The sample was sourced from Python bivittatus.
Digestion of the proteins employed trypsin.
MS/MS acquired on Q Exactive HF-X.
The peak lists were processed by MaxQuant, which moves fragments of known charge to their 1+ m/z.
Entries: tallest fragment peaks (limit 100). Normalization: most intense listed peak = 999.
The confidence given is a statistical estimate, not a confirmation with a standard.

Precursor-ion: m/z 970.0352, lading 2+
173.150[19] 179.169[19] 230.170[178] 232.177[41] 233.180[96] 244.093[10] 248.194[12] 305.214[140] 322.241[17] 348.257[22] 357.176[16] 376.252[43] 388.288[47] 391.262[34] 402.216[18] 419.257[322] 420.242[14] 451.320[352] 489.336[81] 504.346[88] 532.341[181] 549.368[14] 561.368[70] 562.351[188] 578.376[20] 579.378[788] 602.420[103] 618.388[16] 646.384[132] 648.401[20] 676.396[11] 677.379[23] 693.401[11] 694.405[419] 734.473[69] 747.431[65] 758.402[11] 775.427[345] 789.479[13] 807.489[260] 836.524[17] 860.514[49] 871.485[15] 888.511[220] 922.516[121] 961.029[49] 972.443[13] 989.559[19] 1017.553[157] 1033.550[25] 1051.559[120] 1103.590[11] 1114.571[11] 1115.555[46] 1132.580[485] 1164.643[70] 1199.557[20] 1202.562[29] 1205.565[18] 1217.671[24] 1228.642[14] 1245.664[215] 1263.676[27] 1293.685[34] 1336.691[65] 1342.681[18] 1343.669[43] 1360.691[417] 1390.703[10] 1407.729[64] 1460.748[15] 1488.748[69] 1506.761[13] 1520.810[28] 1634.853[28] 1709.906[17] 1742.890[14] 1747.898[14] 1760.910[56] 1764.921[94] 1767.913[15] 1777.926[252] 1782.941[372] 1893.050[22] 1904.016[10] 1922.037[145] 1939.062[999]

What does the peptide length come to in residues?
Length: 11 residues.

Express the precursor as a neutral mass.
1938.056 Da = 2 × (m/z − 1.00728).

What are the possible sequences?
[TMTpro]-NINEIEDLN[Deamidated]QK[TMTpro]
Match confidence: 99%
Other candidates: none

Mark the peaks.
y1 = 451.320, y2 = 579.378, y3 = 694.405, y4 = 807.489, y5 = 922.516, y6 = 1051.559, y7 = 1164.643, y8 = 1293.685, y9 = 1407.729, y10 = 1520.810, b1 = 419.257, b2 = 532.341, b3 = 646.384, b4 = 775.427, b5 = 888.511, b6 = 1017.553, b7 = 1132.580, b8 = 1245.664, b9 = 1360.691, b10 = 1488.748, y2-18 = 561.368, y2-17 = 562.351, y3-18 = 676.396, y3-17 = 677.379, y4-18 = 789.479, y6-18 = 1033.550, y9-17 = 1390.703, b4-17 = 758.402, b5-17 = 871.485, b7-18 = 1114.571, b7-17 = 1115.555, b8-17 = 1228.642, b9-18 = 1342.681, b9-17 = 1343.669, a1 = 391.262, a2 = 504.346, a3 = 618.388, a4 = 747.431, a5 = 860.514, a6 = 989.559, a8 = 1217.671, a10 = 1460.748, precursor-18^2 = 961.029, precursor = 1939.062, internal NE = 244.093, internal INE = 357.176, intact tag = 305.214

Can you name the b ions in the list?
b1, b2, b3, b4, b5, b6, b7, b8, b9 and b10.

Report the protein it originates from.
Troponin I, cardiac muscle (TNNI3, A0A9F2WJI2), residues 154 to 164.

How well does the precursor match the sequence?
Using the theoretical m/z of 970.0350, one obtains an error of +0.2 ppm.